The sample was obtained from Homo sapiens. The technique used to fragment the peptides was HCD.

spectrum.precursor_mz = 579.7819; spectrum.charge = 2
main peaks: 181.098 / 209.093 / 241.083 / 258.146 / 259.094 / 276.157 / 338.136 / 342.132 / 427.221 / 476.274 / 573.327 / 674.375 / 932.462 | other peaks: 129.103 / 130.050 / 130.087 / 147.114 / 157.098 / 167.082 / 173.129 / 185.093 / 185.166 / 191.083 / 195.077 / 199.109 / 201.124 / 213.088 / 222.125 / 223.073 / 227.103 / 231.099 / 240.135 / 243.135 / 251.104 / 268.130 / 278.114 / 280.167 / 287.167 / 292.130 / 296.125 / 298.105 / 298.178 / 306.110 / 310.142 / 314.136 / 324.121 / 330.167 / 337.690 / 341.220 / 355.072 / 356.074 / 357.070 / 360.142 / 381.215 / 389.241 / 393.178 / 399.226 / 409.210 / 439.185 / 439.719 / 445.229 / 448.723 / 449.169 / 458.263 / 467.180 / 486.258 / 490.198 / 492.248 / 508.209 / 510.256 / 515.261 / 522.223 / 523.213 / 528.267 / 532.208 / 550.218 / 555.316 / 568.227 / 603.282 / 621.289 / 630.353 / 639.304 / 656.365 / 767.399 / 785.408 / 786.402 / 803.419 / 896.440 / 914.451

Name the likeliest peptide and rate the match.
EPEETPSIEK 0.99

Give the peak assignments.
y1 at 147.114 | y2 at 276.157 | y3 at 389.241 | y4 at 476.274 | y5 at 573.327 | y5^2 at 287.167 | y6 at 674.375 | y6^2 at 337.690 | y7 at 803.419 | y8 at 932.462 | y9^2 at 515.261 | b2 at 227.103 | y1-H2O at 129.103 | y1-NH3 at 130.087 | y2-H2O at 258.146 | y4-H2O at 458.263 | y5-H2O at 555.316 | y6-H2O at 656.365 | y7-H2O at 785.408 | y8-H2O at 914.451 | b2-H2O at 209.093 | b3-H2O at 338.136 | b4-H2O at 467.180 | b5-H2O at 568.227 | a2 at 199.109 | int PS-CO at 157.098 | int PS-H2O at 167.082 | int SI-CO at 173.129 | int PS at 185.093 | int SI at 201.124 | int ET-H2O at 213.088 | int ET at 231.099 | int EE-H2O at 241.083 | int IE at 243.135 | int EE at 259.094 | int PSI-H2O at 280.167 | int PSI at 298.178 | int SIE at 330.167 | int EET-H2O at 342.132 | int EET at 360.142 | int TPSI at 399.226 | int PSIE at 427.221

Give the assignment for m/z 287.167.
m/z 287.167 corresponds to y5^2, i.e. the last 5 residues (PSIEK), charge 2+.